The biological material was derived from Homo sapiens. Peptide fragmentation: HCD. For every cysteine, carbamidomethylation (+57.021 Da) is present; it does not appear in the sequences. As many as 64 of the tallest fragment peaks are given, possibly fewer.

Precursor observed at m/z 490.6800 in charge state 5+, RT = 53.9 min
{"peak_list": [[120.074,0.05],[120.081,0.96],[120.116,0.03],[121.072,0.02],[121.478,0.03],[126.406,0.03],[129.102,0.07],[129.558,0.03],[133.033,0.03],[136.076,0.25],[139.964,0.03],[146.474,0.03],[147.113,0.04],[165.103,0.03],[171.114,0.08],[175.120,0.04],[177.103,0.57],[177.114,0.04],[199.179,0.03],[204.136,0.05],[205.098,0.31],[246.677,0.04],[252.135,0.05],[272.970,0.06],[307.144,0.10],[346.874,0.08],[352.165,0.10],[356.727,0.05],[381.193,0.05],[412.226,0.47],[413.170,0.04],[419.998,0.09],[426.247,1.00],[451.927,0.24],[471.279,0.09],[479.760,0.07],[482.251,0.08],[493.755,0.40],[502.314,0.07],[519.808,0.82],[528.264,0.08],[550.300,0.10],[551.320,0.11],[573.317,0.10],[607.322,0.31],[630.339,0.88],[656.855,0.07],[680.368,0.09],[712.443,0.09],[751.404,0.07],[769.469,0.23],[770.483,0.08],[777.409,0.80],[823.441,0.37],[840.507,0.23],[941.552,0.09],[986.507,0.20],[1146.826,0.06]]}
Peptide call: RHSTILDYINVVPTAGPLAQKR
How sure: almost certain
Other contenders: none
Modified residues: none
Formula: C109H181N33O31
Theoretical neutral mass: 2448.3601 Da
Precursor error: +1.4 ppm
Intensity explained: 38%
From protein: Sialic acid-binding Ig-like lectin 10 (SIGLEC10, Q96LC7)
Order not shown by the fragments: R1-T4, I5-D7, P17-L18, A19-K21
Annotation: y(1) at 175.120; y(4) at 502.314; y(6) at 712.443; y(6)++ at 356.727; y(7) at 769.469; y(8) at 840.507; y(9) at 941.552; y(9)++ at 471.279; y(10)++ at 519.808; y(10)+++ at 346.874; b(4) at 482.251; b(7) at 823.441; b(7)++ at 412.226; b(8) at 986.507; b(8)++ at 493.755; b(9)++ at 550.300; b(10)++ at 607.322; b(11)++ at 656.855; Imm-Y at 136.076